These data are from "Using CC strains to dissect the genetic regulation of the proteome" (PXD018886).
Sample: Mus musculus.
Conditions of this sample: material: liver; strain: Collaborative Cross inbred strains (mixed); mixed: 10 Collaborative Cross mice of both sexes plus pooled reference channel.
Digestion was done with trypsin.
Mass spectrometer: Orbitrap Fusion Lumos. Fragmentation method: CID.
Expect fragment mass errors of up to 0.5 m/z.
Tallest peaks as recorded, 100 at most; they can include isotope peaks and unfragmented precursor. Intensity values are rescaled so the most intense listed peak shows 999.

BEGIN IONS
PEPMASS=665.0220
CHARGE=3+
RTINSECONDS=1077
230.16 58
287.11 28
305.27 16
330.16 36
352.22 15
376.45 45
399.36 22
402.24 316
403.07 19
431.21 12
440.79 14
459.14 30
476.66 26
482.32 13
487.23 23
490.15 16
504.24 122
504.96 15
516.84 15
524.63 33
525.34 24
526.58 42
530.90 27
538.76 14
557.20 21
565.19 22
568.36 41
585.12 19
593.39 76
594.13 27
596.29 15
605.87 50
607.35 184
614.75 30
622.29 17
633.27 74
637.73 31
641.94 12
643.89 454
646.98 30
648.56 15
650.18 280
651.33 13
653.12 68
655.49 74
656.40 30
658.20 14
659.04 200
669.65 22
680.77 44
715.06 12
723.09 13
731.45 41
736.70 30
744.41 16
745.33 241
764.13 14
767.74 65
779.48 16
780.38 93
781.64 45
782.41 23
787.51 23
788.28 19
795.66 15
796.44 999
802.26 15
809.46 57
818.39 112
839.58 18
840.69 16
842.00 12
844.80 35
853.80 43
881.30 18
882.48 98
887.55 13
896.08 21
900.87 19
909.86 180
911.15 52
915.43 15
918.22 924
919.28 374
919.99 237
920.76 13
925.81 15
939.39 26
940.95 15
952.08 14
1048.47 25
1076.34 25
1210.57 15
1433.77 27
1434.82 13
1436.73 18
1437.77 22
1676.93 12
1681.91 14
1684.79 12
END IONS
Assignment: no reliable match
Observed mass: 1992.044 Da